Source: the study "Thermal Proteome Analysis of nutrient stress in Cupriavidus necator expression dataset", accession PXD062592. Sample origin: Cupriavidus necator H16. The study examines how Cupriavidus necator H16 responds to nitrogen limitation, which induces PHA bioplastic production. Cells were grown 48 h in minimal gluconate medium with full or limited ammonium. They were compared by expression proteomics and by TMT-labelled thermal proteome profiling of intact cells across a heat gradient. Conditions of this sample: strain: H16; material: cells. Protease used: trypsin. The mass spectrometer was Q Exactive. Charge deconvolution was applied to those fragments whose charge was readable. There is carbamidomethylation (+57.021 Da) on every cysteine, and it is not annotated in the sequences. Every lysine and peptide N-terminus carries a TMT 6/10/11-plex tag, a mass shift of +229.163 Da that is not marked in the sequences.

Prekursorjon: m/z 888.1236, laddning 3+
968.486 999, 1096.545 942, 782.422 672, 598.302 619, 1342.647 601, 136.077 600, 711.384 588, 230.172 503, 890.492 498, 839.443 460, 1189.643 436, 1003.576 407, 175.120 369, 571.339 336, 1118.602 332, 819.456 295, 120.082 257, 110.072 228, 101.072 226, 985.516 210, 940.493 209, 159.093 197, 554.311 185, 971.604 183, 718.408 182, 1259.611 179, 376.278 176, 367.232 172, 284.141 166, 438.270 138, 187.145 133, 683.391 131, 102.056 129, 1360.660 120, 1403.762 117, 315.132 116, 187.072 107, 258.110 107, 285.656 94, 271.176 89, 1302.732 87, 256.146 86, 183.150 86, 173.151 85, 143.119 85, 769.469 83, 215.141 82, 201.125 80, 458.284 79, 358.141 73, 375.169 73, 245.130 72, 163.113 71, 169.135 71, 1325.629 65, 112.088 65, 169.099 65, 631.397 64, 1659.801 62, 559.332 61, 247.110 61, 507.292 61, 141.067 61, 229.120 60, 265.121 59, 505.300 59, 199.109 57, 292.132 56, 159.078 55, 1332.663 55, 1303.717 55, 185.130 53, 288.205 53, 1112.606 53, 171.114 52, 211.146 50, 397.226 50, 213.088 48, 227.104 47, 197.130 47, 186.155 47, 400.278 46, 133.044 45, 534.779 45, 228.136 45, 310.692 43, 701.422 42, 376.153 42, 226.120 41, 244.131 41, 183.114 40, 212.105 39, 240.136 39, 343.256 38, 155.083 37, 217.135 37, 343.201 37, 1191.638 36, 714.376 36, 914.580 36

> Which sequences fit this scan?
#1 HACLAGEQYTIADIATFPWLR, confident, 99%

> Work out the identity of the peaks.
101.072: immonium Q, 102.056: immonium E, 110.072: immonium H, 112.088: immonium R-NH3, 120.082: immonium F, 133.044: immonium C(cam), 136.077: immonium Y, 159.078: internal-GE-CO, 159.093: immonium W, 175.120: y1, 185.130: internal-LA, 187.072: internal-GE, 187.145: internal-TI-CO, 197.130: internal-TI-H2O, 201.125: internal-DI-CO, 215.141: internal-TI, 217.135: internal-FP-CO, 229.120: internal-DI, 230.172: cleaved tag, 245.130: internal-FP, 247.110: internal-YT-H2O, 256.146: internal-PW-CO, 258.110: internal-EQ, 265.121: internal-YT, 271.176: y2-NH3, 284.141: internal-PW, 288.205: y2, 292.132: internal-QY, 315.132: internal-GEQ, 367.232: b1, 397.226: internal-PWL, 438.270: b2, 554.311: y4-NH3, 571.339: y4, 598.302: b3, 683.391: a4, 711.384: b4, 718.408: y5, 782.422: b5, 819.456: y6, 839.443: b6, 890.492: y7, 940.493: a7, 968.486: b7, 1003.576: y8, 1096.545: b8, 1118.602: y9, 1189.643: y10, 1259.611: b9, 1302.732: y11, 1332.663: a10, 1342.647: b10-H2O, 1360.660: b10, 1659.801: b13

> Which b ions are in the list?
b1, b2, b3, b4, b5, b6, b7, b8, b9, b10 and b13.

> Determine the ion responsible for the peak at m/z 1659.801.
At m/z 1659.801: b13, corresponding to the first 13 residues (HACLAGEQYTIAD), charge 1+.